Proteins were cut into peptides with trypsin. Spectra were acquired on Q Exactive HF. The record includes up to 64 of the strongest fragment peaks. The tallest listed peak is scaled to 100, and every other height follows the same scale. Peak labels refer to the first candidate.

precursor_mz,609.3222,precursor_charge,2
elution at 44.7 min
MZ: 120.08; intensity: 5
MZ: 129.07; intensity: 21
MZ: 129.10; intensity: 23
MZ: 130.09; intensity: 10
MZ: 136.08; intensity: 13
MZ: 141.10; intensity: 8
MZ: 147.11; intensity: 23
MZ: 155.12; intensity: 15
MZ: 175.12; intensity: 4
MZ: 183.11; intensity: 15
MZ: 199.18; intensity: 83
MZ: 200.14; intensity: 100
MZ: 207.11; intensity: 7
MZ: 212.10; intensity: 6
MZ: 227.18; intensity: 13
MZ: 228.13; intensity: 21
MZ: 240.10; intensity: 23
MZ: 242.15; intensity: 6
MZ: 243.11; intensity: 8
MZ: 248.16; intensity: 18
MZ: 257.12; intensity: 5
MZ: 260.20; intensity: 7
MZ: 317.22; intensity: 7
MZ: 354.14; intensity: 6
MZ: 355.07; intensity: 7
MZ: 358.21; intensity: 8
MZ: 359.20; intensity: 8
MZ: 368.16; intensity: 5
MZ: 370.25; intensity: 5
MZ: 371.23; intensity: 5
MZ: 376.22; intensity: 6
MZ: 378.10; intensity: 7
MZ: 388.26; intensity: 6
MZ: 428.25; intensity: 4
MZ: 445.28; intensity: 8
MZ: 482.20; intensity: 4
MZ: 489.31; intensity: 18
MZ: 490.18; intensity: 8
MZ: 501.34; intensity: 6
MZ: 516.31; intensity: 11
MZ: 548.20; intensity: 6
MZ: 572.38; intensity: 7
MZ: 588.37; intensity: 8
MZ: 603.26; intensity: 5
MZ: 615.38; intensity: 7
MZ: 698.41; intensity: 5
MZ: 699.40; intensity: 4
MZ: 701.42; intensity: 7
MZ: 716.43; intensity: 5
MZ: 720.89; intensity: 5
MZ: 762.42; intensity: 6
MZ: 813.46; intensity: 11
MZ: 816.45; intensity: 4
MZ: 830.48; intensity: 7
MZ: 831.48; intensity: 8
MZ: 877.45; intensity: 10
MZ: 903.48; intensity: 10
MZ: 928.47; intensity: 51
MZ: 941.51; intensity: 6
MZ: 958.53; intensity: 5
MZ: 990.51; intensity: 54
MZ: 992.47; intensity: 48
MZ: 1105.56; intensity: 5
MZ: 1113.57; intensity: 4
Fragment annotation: y1-H2O at 129.10 | y1-NH3 at 130.09 | y1 at 147.11 | a2 at 200.14 | b2 at 228.13 | y2 at 260.20 | y3-H2O at 370.25 | y3-NH3 at 371.23 | y3 at 388.26 | y4 at 501.34 | y5 at 572.38 | y6 at 701.42 | y7 at 816.45 | y8 at 903.48 | y9 at 990.51
Candidate: NISSDEALQLK, probability 0.99
Elemental formula: C51H88N14O20
Monoisotopic mass: 1216.6299 Da
Precursor error: -0.1 ppm
Explained intensity: 34%
Bonds covered: 9 of 10
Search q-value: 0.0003
Probably mixed in: LIDDM(ox)VAQGLK [z=2] - b2 at 227.18 | y3 at 317.22 | y4 at 445.28 | y5 at 516.31 | y6 at 615.38 | y7 at 762.42 | y8 at 877.45 | y9 at 992.47 | y10 at 1105.56